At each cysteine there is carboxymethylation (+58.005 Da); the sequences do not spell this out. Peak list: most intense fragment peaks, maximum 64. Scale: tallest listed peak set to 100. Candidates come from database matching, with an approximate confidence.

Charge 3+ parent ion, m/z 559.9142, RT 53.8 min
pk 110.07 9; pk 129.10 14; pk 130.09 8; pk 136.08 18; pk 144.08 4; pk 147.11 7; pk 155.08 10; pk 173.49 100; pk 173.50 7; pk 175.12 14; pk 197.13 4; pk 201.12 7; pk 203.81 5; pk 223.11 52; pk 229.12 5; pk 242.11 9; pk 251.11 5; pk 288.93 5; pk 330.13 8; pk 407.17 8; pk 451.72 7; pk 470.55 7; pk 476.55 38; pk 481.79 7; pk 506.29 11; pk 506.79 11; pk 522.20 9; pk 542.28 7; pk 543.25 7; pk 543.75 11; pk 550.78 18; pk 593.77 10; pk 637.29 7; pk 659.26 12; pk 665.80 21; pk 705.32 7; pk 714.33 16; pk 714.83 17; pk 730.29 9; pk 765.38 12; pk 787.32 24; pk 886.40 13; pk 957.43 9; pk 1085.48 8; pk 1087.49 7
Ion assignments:
imm H 110.07
imm Y 136.08
int(PG) 155.08
y1 175.12
a2 223.11
int(PGS) 242.11
b2 251.11
y5++ 330.13
y3 407.17
y15+++ 476.55
y4 522.20
y11++ 543.25
y12++ 593.77
y13++ 637.29
y5 659.26
y14++ 665.80
y15-H2O++ 705.32
y15++ 714.33
y15++ isotope 714.83
y6 730.29
y7 787.32
y8 886.40
y9 957.43
y11 1085.48
Sequence: SYPGSTGAAVGAHDACR - 99%
Modified residues: only the fixed ones | Elemental formula: C68H104N22O26S | Precursor error: -0.3 ppm | Intensity explained: 56% | Bonds covered: 13 of 16 | Source protein: Afadin (AFDN, P55196) | Taxon: Homo sapiens | Precursor neutral mass: 1676.721 Da | Specificity: one end was not made by the enzyme

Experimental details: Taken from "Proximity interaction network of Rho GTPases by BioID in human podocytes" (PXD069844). Sample origin: Homo sapiens. BioID proximity labelling in immortalized human podocytes with BirA-tagged RhoA, Rac1 and Cdc42 baits. Baits cover wild-type, nucleotide-free and constitutively active forms to map interactors of each nucleotide state. Conditions of this sample: material: immortalized podocytes, streptavidin pulldown; treatment: BioID bait Rac1; genotype: wild type. The sample was digested using trypsin. Recorded on Orbitrap Fusion.